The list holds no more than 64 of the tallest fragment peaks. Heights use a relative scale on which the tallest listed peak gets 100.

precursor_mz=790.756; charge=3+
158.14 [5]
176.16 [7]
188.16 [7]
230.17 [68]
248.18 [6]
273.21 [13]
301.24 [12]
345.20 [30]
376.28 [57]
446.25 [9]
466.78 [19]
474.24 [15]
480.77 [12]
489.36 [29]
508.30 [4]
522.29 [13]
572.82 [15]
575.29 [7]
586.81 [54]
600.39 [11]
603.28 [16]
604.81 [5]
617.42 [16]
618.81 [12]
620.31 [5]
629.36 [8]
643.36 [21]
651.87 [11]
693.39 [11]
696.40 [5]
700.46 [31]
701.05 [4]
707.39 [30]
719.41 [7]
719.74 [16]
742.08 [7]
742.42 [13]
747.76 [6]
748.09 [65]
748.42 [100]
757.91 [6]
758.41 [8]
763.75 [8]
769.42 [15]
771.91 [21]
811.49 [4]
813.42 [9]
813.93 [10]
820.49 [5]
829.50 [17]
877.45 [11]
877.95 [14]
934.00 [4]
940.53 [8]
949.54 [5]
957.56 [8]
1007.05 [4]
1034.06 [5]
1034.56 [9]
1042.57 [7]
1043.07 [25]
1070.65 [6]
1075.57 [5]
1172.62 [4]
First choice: [TMT6plex]-DEEK[TMT6plex]M[Oxidation]ELQEM[Oxidation]QLK[TMT6plex]
How sure: 99%
Modified residues: a TMT 6/10/11-plex tag on the N-terminus, a TMT 6/10/11-plex tag on K4, oxidation on M5, oxidation on M10 and a TMT 6/10/11-plex tag on K13
Chemical formula: C92[13C]12H175N20[15N]3O34S2
Calculated mass: 2369.2427 Da
Intensity explained: 36%
Bond coverage: 8 of 12
Source protein: Tropomyosin beta chain (Tpm2, P58774)
Residues: 137-149
Precursor neutral mass: 2369.246 Da
Order not fixed by the main ion series: M5-E6, L7-M10
Peak labels:
tag ion 230.17
y1 376.28
y4-CH4SO 700.46
b1 345.20
y2 489.36
y5-CH4SO 829.50
b3 603.28
y3 617.42
b2 474.24
parent-CH4SO^3+ 769.42
b4^2+ 480.77
b6^2+ 618.81
y3-NH3 600.39
a2 446.25
y6-CH4SO 957.56
a3 575.29
b6-CH4SO 1172.62

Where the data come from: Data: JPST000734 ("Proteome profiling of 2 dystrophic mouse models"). The sample originates from Mus musculus. Conditions of this sample: strain: C57BL/6 background; material: tibialis anterior muscle; health: mixed: healthy and Duchenne muscular dystrophy models; time: 16 weeks of age; multiplexed genotypes: wild type, mdx, mdx52 (3 mice each); fraction: IEF fraction 31. Digestion enzyme: trypsin. For these measurements the instrument was Q Exactive and fragmentation was done by HCD.